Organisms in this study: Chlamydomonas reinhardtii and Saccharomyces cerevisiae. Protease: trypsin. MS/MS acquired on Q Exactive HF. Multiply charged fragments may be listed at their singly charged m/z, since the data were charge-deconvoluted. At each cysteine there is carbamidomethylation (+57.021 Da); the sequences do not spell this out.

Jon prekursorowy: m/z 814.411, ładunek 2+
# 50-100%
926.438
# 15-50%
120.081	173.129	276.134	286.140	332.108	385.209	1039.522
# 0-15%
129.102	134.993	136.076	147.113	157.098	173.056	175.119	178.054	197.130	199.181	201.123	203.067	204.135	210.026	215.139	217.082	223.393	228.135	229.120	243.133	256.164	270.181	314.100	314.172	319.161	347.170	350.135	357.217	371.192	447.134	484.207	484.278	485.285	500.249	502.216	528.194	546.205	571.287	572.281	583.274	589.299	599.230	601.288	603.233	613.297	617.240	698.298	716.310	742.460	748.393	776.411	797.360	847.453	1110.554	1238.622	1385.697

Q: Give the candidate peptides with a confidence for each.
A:
#1 EIFQAIPQEYYAR: confident

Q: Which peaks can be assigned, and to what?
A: 120.081 [imm(F)]; 136.076 [imm(Y)]; 175.119 [y1]; 215.139 [a2]; 243.133 [b2]; 347.170 [int FQA]; 500.249 [b4-H2O]; 571.287 [b5-H2O]; 572.281 [y4]; 589.299 [b5]; 926.438 [y7]; 1039.522 [y8]; 1110.554 [y9]; 1238.622 [y10]; 1385.697 [y11]